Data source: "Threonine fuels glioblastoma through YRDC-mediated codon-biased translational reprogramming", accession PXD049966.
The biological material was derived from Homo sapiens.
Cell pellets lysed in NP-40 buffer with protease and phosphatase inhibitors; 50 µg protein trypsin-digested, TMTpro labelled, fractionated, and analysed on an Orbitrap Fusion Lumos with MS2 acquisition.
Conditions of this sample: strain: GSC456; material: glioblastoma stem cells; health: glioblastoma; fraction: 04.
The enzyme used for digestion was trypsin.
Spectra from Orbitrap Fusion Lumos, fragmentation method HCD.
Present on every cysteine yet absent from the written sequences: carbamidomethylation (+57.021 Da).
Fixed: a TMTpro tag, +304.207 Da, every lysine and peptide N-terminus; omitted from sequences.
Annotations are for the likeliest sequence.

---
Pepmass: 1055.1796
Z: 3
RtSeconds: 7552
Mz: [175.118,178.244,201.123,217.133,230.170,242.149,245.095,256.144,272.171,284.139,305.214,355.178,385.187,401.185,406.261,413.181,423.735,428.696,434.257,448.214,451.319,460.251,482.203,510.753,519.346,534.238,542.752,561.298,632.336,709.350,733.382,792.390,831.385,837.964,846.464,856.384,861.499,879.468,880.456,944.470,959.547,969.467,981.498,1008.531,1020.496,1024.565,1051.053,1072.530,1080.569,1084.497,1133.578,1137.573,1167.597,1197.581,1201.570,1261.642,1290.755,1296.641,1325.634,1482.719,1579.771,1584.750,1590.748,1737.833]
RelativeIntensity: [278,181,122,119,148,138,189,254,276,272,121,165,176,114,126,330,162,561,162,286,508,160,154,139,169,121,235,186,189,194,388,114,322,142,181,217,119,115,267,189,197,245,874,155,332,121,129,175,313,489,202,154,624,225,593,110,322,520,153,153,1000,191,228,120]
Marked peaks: {"175.118": "y(1)", "201.123": "int(VT)", "242.149": "int(LQ)", "256.144": "int(PW-CO)", "284.139": "int(PW)", "305.214": "whole tag", "385.187": "int(TPW)", "406.261": "a(1)", "413.181": "int(PWE)", "434.257": "b(1)", "448.214": "y(4)", "561.298": "y(5)", "632.336": "y(6)", "709.350": "b(3)", "733.382": "y(7)", "792.390": "b(4)-CH4SO", "856.384": "b(4)", "880.456": "y(8)", "969.467": "b(5)", "981.498": "y(9)", "1020.496": "b(6)-CH4SO", "1080.569": "y(10)", "1084.497": "b(6)", "1133.578": "b(7)-CH4SO", "1167.597": "y(11)", "1197.581": "b(7)", "1261.642": "b(8)-CH4SO", "1296.641": "y(12)", "1325.634": "b(8)", "1482.719": "y(13)", "1579.771": "y(14)", "1584.750": "b(11)", "1737.833": "y(16)"}
ID: EM(ox)QM(ox)IDLQTGTPWESVTFTALGTDR
How sure: 99%
Alternative assignments: none in contention
PTMs: oxidation on M2 and oxidation on M4; Formula: C130[13C]7H216N32[15N]2O47S2; Monoisotopic mass: 3162.5174 Da; Precursor error: -0.1 ppm; Matched intensity: 59%; Residues whose order the peaks leave open: M2-Q3, G10-T11, G22-D24